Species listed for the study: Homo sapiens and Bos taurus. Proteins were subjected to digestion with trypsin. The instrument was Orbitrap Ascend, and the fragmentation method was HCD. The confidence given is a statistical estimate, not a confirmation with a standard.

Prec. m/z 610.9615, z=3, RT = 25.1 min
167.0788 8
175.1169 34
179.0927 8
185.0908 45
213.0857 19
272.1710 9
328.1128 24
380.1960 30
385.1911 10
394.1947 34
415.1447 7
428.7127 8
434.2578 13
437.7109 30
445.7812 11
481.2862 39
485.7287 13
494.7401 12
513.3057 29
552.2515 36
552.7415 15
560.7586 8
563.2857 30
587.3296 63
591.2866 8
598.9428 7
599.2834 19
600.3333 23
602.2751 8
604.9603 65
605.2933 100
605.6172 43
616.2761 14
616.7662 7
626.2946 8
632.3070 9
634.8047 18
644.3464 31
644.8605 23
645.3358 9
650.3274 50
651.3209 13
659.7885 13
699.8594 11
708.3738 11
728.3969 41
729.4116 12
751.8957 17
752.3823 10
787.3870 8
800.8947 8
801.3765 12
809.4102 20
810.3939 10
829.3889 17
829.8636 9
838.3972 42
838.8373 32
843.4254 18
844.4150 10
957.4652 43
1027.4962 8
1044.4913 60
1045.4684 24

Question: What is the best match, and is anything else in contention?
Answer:
#1 (tmtpro)-EESHSNDQSPQIR (firm, 99%)

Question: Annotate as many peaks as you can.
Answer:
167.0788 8 int. SP-H2O
175.1169 34 y1
179.0927 8 n/a
185.0908 45 int. SP
213.0857 19 n/a
272.1710 9 n/a
328.1128 24 n/a
380.1960 30 n/a
385.1911 10 b4-H2O^2
394.1947 34 b4^2
415.1447 7 n/a
428.7127 8 b5-H2O^2
434.2578 13 b1
437.7109 30 b5^2
445.7812 11 n/a
481.2862 39 n/a
485.7287 13 b6-H2O^2
494.7401 12 b6^2
513.3057 29 y4
552.2515 36 b7^2
552.7415 15 n/a
560.7586 8 n/a
563.2857 30 b2
587.3296 63 n/a
591.2866 8 y10^2
598.9428 7 n/a
599.2834 19 n/a
600.3333 23 y5
602.2751 8 n/a
604.9603 65 prec-H2O^3
605.2933 100 prec-NH3^3
605.6172 43 n/a
616.2761 14 b8^2
616.7662 7 n/a
626.2946 8 y11-NH3^2
632.3070 9 b3-H2O
634.8047 18 y11^2
644.3464 31 n/a
644.8605 23 n/a
645.3358 9 n/a
650.3274 50 b3
651.3209 13 n/a
659.7885 13 b9^2
699.8594 11 n/a
708.3738 11 n/a
728.3969 41 y6
729.4116 12 n/a
751.8957 17 n/a
752.3823 10 n/a
787.3870 8 b4
800.8947 8 n/a
801.3765 12 n/a
809.4102 20 n/a
810.3939 10 n/a
829.3889 17 n/a
829.8636 9 n/a
838.3972 42 n/a
838.8373 32 n/a
843.4254 18 y7
844.4150 10 n/a
957.4652 43 y8
1027.4962 8 n/a
1044.4913 60 y9
1045.4684 24 n/a

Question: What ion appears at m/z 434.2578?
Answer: The m/z 434.2578 peak is b1, meaning the first residue (E), charge 1+.

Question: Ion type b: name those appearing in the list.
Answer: b1, b2, b3, b4, b5, b6, b7, b8 and b9.